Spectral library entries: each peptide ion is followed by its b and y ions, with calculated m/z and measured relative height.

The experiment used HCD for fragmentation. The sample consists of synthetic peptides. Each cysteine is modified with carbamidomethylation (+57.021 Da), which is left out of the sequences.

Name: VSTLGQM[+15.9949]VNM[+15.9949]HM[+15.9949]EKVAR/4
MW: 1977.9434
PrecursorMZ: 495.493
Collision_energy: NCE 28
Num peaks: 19
175.12 10 y1
187.11 34 b2
246.16 3 y2
288.16 3 b3
375.20 3 y6^2
443.73 9 y7^2
465.22 4 y11^3
507.90 4 y12^3
517.25 8 y8^2
526.91 79 y13^3
564.61 68 y14^3
574.27 41 y9^2
598.29 38 y15^3
623.81 45 y10^2
627.30 22 y16^3
697.32 49 y11^2
761.35 11 y12^2
789.86 100 y13^2
846.40 27 y14^2

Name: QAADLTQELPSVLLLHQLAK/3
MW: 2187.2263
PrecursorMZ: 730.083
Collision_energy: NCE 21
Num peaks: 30
147.11 3 y1
200.10 17 b2
218.15 2 y2
271.14 7 b3
386.17 5 b4
459.29 3 y4
468.31 2 y8^2
499.25 5 b5
596.35 6 y5
600.30 2 b6
609.88 21 y11^2
666.42 18 y12^2
709.44 5 y6
728.36 1 b7
794.97 52 y14^2
822.52 3 y7
845.50 100 y15^2
857.40 4 b8
865.48 2 b16^2
902.04 22 y16^2
929.51 1 b17^2
935.60 3 y8
959.55 22 y17^2
970.48 3 b9
986.05 1 b18^2
995.07 35 y18^2
1021.57 1 b19^2
1030.59 6 y19^2
1121.70 2 y10
1218.76 12 y11

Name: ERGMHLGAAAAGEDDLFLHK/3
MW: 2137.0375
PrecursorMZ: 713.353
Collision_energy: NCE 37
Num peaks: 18
147.11 39 y1
284.17 26 y2
306.14 25 b5^2
362.68 19 b6^2
391.19 100 b7^2
397.26 10 y3
426.71 89 b8^2
462.23 50 b9^2
474.21 14 b4
497.75 19 b10^2
533.27 11 b11^2
611.27 62 b5
724.36 11 b6
741.33 20 b15^2
852.41 9 b8
994.49 9 b10
1073.53 18 y9
1144.56 11 y10

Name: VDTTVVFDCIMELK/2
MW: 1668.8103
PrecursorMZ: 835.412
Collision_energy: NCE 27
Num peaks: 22
147.11 5 y1
215.10 9 b2
260.20 6 y2
316.15 6 b3
389.24 5 y3
417.20 14 b4
516.27 19 b5
520.28 8 y4
577.78 1 y9^2
615.33 4 b6
627.32 1 y10^2
633.36 3 y5
728.36 1 y12^2
793.39 10 y6
908.42 20 y7
1037.46 1 b9
1055.49 65 y8
1154.56 100 y9
1253.63 22 y10
1354.67 9 y11
1455.72 3 y12
1570.75 1 y13

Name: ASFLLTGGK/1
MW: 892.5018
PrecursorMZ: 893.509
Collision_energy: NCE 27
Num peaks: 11
261.16 29 y3
306.14 26 b3
362.20 100 y4
419.23 55 b4
475.29 55 y5
532.31 23 b5
588.37 20 y6
633.36 21 b6
690.38 9 b7
735.44 15 y7
747.40 9 b8

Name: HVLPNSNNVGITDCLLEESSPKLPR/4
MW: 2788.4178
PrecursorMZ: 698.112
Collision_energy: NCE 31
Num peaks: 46
175.12 4 y1
237.13 17 b2
272.17 30 y2
281.16 3 b5^2
305.71 1 y5^2
324.68 4 b6^2
349.22 1 y6^2
350.22 35 b3
381.70 5 b7^2
385.26 8 y3
392.74 1 y7^2
438.72 56 b8^2
447.27 2 b4
488.25 24 b9^2
515.26 1 y13^3
516.76 3 b10^2
521.78 4 y9^2
548.95 2 y14^3
561.31 17 b5
578.32 10 y10^2
610.40 19 y5
634.86 6 y11^2
638.67 1 y17^3
648.35 8 b6
697.44 9 y6
714.88 14 y12^2
762.39 15 b7
772.39 17 y13^2
784.47 16 y7
802.40 1 b22^3
822.92 52 y14^2
874.44 1 b16^2
876.43 46 b8
879.46 11 y15^2
907.97 100 y16^2
913.51 15 y8
957.50 8 y17^2
975.50 4 b9
1014.53 3 y18^2
1032.52 11 b10
1042.55 18 y9
1155.64 13 y10
1268.72 4 y11
1428.75 1 y12
1543.78 3 y13
1644.83 1 y14

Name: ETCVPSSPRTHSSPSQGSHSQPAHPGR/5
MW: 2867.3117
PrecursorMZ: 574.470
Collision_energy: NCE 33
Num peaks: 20
175.12 14 y1
231.10 11 b2
317.67 19 y6^2
329.19 61 y3
391.13 19 b3
466.25 18 y4
481.57 24 y14^3
493.75 14 y9^2
510.58 8 y15^3
565.78 16 y11^2
585.28 8 y17^3
634.34 100 y6
673.32 19 y13^2
703.34 31 y20^3
721.85 55 y14^2
732.35 44 y21^3
761.36 70 y22^3
793.71 66 y23^3
808.88 13 y16^2
849.43 27 y8

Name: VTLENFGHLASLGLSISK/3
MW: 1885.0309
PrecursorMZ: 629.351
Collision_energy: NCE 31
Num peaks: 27
147.11 7 y1
201.12 45 b2
234.14 17 y2
347.23 5 y3
434.26 12 y4
443.25 2 b4
449.72 2 b8^2
506.27 1 b9^2
547.34 3 y5
563.33 6 y11^2
591.85 7 y12^2
604.37 18 y6
665.38 9 y13^2
670.35 5 b13^2
717.45 4 y7
722.40 38 y14^2
786.92 54 y15^2
804.48 17 y8
843.46 100 y16^2
875.52 23 y9
893.99 56 y17^2
898.44 2 b8
988.60 13 y10
1082.56 3 b10
1125.66 4 y11
1182.68 7 y12
1329.75 2 y13

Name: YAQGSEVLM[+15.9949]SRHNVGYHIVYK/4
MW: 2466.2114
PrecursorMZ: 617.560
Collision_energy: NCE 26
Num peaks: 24
147.11 12 y1
235.11 41 b2
310.18 9 y2
363.17 10 b3
409.24 5 y3
522.33 3 y4
578.30 6 y14^3
611.33 17 y15^3
615.32 3 y10^2
654.34 9 y16^3
683.35 23 y17^3
702.36 100 y18^3
736.89 4 y12^2
745.04 51 y19^3
768.72 33 y20^3
810.41 11 y13^2
822.45 3 y6
848.41 3 b8
866.95 13 y14^2
879.47 10 y7
904.92 3 b16^2
916.49 7 y15^2
981.01 6 y16^2
1053.03 10 y18^2

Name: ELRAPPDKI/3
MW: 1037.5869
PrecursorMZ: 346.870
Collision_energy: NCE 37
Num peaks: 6
132.10 18 y1
260.20 100 y2
375.22 39 y3
399.24 92 b3
470.27 35 b4
472.28 24 y4

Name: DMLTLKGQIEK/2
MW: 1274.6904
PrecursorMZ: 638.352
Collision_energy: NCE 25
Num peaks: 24
147.11 44 y1
247.07 100 b2
276.16 28 y2
351.71 2 y6^2
360.16 39 b3
389.24 10 y3
408.25 3 y7^2
444.24 1 b8^2
458.78 51 y8^2
461.21 43 b4
500.78 2 b9^2
515.32 99 y9^2
517.30 5 y4
565.30 2 b10^2
574.32 76 y5
580.84 83 y10^2
702.41 68 y6
759.41 4 b7
815.50 50 y7
887.47 17 b8
916.55 85 y8
1000.55 22 b9
1029.63 29 y9
1129.59 20 b10